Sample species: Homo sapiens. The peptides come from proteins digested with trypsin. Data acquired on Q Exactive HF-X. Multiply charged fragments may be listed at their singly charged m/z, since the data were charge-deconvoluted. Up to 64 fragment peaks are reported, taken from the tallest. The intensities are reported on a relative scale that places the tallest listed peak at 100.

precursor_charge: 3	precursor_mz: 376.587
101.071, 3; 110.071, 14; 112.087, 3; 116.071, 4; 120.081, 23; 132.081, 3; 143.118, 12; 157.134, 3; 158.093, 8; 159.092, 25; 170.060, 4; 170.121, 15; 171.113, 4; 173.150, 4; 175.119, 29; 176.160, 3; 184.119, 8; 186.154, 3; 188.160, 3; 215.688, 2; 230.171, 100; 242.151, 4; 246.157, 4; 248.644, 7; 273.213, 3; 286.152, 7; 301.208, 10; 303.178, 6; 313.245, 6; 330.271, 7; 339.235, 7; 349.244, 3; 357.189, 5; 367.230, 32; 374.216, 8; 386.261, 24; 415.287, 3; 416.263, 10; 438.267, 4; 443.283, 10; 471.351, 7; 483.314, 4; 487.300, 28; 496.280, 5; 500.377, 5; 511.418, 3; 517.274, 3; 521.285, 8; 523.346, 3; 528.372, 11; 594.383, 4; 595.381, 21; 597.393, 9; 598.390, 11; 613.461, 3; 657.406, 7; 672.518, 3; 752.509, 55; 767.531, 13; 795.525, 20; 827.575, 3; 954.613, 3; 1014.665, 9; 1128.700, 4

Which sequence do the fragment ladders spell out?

The precursor m/z of 376.587 at charge 3+ translates to a neutral mass of 1126.739 Da.

With water plus a proton (19.018) as the starting point, the y ladder from the C-terminus reads:
y1 175.119: +156.101 = R
y2 303.178: +128.059 = Q
y3 416.263: +113.085 = L/I
y4 487.300: +71.037 = A
y6 657.406: +170.106 = possibly A + V, or G + L/I (order not shown)
y7 1014.665: +357.259 = K(+229.16)
Last y ion to whole peptide (MH+): 113.08 = L/I

From the N-terminus, the b series, with one proton (1.007) as its origin:
b2 471.351: +470.344 = possibly K(+229.16) + L/I (order not shown)
b3 528.372: +57.021 = G

Across the two ladders, b 528.372 to the complement of y 487.300: 113.08 = L/I

We match the spectrum to LK[+229.1629]GLALQR, calculated mass 1126.739 Da. Caveat: nothing in these steps tells L from I.

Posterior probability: 99%
Peak annotations: 101.07: Q immonium | 112.09: R-17 immonium | 158.09: y1-17 | 175.12: y1 | 230.17: tag ion | 286.15: y2-17 | 303.18: y2 | 416.26: y3 | 471.35: b2 | 487.30: y4 | 500.38: a3 | 528.37: b3 | 657.41: y6 | 1014.67: y7